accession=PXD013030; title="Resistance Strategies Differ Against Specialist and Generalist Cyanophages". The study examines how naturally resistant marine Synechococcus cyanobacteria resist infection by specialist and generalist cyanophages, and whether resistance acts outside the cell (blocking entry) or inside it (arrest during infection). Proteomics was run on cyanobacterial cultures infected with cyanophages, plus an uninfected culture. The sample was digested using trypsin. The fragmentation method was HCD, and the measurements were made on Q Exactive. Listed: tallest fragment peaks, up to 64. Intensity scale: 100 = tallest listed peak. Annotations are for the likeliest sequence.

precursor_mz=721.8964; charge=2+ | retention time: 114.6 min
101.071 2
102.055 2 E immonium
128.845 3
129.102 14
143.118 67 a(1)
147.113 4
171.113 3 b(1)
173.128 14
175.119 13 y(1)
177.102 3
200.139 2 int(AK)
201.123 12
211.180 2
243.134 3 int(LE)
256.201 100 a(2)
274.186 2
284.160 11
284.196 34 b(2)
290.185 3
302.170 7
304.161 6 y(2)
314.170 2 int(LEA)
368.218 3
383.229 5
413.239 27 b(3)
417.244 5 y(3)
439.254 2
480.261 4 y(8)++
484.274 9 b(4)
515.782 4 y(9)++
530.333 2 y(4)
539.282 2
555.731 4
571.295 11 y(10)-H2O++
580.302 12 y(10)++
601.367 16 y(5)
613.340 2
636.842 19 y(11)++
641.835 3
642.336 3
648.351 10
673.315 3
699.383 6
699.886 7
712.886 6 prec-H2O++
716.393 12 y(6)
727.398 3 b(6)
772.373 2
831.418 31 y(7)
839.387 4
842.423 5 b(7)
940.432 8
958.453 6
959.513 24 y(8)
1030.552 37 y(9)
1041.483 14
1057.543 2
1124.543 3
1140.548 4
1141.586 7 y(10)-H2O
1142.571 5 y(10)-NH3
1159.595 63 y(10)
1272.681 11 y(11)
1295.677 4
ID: [Carbamidomethyl]-LLEAKDDALIER
Certainty: 0.80
Next best: something unlisted (prob. 0.20)